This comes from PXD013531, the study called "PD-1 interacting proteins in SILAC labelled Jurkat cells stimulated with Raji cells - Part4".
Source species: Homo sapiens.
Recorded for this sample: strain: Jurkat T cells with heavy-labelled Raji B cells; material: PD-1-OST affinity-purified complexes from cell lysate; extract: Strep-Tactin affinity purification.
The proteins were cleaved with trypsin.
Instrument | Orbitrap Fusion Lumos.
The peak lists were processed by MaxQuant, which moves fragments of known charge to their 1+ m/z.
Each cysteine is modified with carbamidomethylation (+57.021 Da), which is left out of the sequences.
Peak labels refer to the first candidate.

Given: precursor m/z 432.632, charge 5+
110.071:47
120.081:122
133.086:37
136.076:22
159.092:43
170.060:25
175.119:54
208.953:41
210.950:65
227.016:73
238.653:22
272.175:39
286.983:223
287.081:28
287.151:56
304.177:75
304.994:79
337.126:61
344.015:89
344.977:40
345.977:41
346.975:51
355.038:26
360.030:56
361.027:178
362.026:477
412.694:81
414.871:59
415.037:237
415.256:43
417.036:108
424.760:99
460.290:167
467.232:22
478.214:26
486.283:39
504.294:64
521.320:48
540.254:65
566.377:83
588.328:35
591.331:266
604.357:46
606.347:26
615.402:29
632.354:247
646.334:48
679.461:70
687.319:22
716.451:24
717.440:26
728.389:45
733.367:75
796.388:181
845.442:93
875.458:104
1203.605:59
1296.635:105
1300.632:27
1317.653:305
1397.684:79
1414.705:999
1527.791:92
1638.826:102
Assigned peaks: imm. H at 110.071 | imm. F at 120.081 | y(1) at 175.119 | b(2)-NH3 at 287.151 | b(2) at 304.177 | y(4) at 460.290 | b(4)-H2O at 486.283 | b(4) at 504.294 | internal-PNGRD at 540.254 | y(5) at 591.331 | a(5) at 604.357 | b(5) at 632.354 | internal-PNGRDF at 687.319 | y(6) at 728.389 | y(7) at 875.458 | y(10) at 1203.605 | y(11)-NH3 at 1300.632 | y(11) at 1317.653 | y(12)-NH3 at 1397.684 | y(12) at 1414.705 | y(13) at 1527.791 | y(14)-NH3 at 1638.826
Peptide: FRVTQLPNGRDFHMSVVR (almost certain, 99%)
Formula: C95H151N31O25S; Calculated monoisotopic mass: 2158.1218 Da; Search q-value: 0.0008; Organism: Homo sapiens; Measured neutral mass: 2158.124 Da; Stretches of unproven order: F1-R2, V3-T4, G9-D11, S15-V17